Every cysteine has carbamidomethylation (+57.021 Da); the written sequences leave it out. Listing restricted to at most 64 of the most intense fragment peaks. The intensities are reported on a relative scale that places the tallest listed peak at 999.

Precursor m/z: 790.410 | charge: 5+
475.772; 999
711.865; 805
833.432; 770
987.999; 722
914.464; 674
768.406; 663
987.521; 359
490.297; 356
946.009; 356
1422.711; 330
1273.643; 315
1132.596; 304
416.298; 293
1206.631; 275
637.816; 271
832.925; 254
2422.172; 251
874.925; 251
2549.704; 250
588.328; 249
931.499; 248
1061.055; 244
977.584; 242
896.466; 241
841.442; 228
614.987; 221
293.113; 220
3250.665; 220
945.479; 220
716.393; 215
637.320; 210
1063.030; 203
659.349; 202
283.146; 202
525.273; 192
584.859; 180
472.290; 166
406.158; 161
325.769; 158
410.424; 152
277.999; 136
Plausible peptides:
* KDEQERCITIKSTAISLFYELSENDLNFIKQSK - 0.90
PTMs: only the fixed ones
Molecular formula: C173H279N45O58S
Matched intensity: 49%
Backbone bonds with an ion: 9 of 32
Source protein: Elongation factor 2 (EEF2, P13639)
Location: 61-93
Protein's organism: Homo sapiens
Observed mass: 3947.014 Da
Peak identities: internal-YE at 293.113, y4-H2O at 472.290, y4 at 490.297, b10++ at 637.320, b10++ iso1 at 637.816, y11-H2O++ at 659.349, y12++ at 711.865, y13++ at 768.406, y14++ at 832.925, y15++ at 914.464, y8 at 977.584, b17++ at 987.521, y16++ at 987.999, b18++ at 1061.055, y10 at 1206.631, b10 at 1273.643, y12 at 1422.711

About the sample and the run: The sample was taken from Homo sapiens. Proteins were cut into peptides with trypsin. The spectra were recorded with HCD fragmentation.